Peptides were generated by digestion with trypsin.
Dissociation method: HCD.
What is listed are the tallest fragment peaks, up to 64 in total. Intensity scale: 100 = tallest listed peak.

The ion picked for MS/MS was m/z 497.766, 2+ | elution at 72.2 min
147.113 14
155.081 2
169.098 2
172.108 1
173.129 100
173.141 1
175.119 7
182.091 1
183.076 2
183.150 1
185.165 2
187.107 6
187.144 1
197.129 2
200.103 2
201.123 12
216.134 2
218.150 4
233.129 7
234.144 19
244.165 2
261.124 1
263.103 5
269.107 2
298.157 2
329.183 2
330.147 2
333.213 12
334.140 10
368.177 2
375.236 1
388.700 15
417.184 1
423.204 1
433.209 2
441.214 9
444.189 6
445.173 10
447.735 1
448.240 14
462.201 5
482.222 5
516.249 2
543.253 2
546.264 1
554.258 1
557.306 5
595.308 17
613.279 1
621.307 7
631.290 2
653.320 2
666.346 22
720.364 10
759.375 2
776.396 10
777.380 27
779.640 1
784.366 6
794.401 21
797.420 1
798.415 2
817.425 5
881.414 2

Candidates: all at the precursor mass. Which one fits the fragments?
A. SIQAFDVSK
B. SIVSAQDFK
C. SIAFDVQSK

The answer is A.

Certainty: confident
Fragment ions:
147.11  y1
234.14  y2
333.21  y3
448.24  y4
595.31  y5
298.16  y5^2
666.35  y6
794.40  y7
201.12  b2
329.18  b3
216.13  y2-H2O
776.40  y7-H2O
777.38  y7-NH3
388.70  y7-H2O^2
173.13  a2
169.10  int VS-H2O
172.11  int QA-CO
187.11  int VS
200.10  int QA
263.10  int FD
334.14  int AFD
433.21  int AFDV
462.20  int QAFD